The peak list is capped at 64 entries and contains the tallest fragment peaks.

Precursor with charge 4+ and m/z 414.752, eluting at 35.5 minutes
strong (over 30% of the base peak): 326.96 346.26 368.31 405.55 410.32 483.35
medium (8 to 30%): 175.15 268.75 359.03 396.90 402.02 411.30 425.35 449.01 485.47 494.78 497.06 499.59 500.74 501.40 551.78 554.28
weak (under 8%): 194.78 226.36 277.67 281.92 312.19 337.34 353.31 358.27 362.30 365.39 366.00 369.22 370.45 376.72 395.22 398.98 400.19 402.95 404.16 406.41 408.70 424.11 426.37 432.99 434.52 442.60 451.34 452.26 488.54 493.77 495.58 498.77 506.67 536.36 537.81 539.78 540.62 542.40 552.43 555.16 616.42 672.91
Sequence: [TMTpro]-K[TMTpro]IDHELHR
Confidence: 99%
Other candidates: none close
PTMs: a TMTpro tag on the N-terminus and a TMTpro tag on K1 | Formula: C61[13C]14H124N18[15N]4O19 | Share of listed intensity explained: 52% | Bonds covered: 5 of 7 | Protein: Nesprin-2 (SYNE2, Q8WXH0) | Order not fixed by the main ion series: K1-D3
Fragment matches:
175.15 y1
312.19 y2
425.35 y3
554.28 y4
346.26 y5++
483.35 b3++
551.78 b4++
368.31 b4+++
494.78 b7+++
268.75 y4-H2O++
410.32 prec-H2O++++
426.37 y3 iso1
555.16 y4 iso1

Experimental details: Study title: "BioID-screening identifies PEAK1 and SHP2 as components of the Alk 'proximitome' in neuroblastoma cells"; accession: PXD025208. The sample was sourced from Homo sapiens. Sample details: strain: neuroblastoma cell line expressing inducible ALK-BirA*; material: cells; extract: streptavidin pull-down of biotinylated proteins. The proteins were cleaved with trypsin. Instrument and fragmentation method: Orbitrap Fusion Lumos, CID. Low-resolution MS/MS; allow 0.5 m/z on fragment masses.